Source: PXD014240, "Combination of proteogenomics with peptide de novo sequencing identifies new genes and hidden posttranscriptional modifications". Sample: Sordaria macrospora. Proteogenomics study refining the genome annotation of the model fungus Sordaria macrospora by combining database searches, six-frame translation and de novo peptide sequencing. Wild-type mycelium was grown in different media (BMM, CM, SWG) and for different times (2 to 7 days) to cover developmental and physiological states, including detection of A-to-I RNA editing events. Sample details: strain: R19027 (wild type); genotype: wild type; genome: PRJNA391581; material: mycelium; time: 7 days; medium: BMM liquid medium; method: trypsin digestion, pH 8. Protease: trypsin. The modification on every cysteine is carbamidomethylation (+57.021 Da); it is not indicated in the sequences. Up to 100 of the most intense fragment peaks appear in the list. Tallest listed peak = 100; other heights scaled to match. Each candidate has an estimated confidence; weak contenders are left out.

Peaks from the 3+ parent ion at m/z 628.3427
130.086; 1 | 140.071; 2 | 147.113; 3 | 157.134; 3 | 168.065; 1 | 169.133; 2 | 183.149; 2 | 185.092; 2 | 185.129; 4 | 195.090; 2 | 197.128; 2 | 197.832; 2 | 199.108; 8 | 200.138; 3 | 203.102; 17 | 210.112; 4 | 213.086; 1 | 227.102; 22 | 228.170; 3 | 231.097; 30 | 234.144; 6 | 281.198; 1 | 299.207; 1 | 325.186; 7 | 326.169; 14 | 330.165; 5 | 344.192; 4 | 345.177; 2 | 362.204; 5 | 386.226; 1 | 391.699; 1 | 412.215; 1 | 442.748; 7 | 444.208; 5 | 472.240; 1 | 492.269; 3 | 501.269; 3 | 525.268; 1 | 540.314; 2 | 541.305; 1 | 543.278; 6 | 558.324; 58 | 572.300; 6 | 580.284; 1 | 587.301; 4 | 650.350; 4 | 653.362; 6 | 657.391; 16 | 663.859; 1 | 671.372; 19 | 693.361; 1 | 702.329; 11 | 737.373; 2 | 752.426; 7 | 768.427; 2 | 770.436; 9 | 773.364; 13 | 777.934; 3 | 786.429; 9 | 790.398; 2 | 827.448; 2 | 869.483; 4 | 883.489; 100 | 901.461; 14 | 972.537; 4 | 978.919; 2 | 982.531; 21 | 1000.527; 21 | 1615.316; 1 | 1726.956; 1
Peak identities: 147.113 y1 | 234.144 y2 | 362.204 y3 | 558.324 y5 | 657.391 y6 | 786.429 y7 | 883.489 y8 | 231.097 b2 | 330.165 b3 | 587.301 b5 | 702.329 b6 | 773.364 b7 | 901.461 b8 | 1000.527 b9 | 130.086 y1-NH3 | 344.192 y3-H2O | 345.177 y3-NH3 | 540.314 y5-H2O | 768.427 y7-H2O | 213.086 b2-H2O | 982.531 b9-H2O | 203.102 a2 | 972.537 a9 | 169.133 int. VP-CO | 197.128 int. VP | 199.108 int. PE-CO | 200.138 int. AK | 227.102 int. PE | 228.170 int. VK | 299.207 int. AKV | 325.186 int. PVQ | 326.169 int. VPE | 412.215 int. PVQS | 444.208 int. KEDA | 472.240 int. VKED | 650.350 int. PEVPVQ
Assignment: TEVKEDAKVPEVPVQSK - very strong, 99%
Modifications: none
Molecular formula: C82H139N21O29
Monoisotopic mass: 1882.0048 Da
Mass error: +0.8 ppm
Explained intensity: 79%
Cleavages seen: 13 of 16
Source protein: Uncharacterized protein (SMACR_03978, A0A8S9A0S3)
Protein positions: 333-349
Observed mass: 1882.006 Da